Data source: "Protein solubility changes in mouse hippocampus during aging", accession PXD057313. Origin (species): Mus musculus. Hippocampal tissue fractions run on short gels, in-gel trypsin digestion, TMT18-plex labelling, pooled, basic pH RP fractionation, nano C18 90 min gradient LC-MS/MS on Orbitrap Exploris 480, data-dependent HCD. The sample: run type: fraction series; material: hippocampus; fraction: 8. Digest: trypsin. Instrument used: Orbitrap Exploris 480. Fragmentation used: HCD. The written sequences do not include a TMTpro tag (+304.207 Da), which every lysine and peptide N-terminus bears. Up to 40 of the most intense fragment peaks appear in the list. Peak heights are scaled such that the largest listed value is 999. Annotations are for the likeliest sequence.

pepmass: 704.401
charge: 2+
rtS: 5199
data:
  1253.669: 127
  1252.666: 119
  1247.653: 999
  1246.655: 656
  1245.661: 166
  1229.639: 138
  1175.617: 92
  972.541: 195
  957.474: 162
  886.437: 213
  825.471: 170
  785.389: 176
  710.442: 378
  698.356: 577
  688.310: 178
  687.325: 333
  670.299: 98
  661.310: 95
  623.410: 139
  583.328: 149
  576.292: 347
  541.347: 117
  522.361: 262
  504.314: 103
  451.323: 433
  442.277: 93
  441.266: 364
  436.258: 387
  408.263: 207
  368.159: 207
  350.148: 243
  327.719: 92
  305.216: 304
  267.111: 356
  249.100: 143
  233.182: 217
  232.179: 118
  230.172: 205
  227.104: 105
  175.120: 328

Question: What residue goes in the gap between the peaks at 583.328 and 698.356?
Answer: Between the peaks lies a gap of 115.028, matching aspartate (D), for which the residue mass is 115.027.

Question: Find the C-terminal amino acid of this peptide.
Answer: Lysine (K)

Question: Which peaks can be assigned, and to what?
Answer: 451.323 y1 | 522.361 y2 | 623.410 y3 | 710.442 y4 | 825.471 y5 | 972.541 y6 | 436.258 b1 | 583.328 b2 | 698.356 b3 | 785.389 b4 | 886.437 b5 | 957.474 b6 | 408.263 a1 | 305.216 tag ion

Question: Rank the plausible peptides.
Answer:
  MFDSTAK (99%)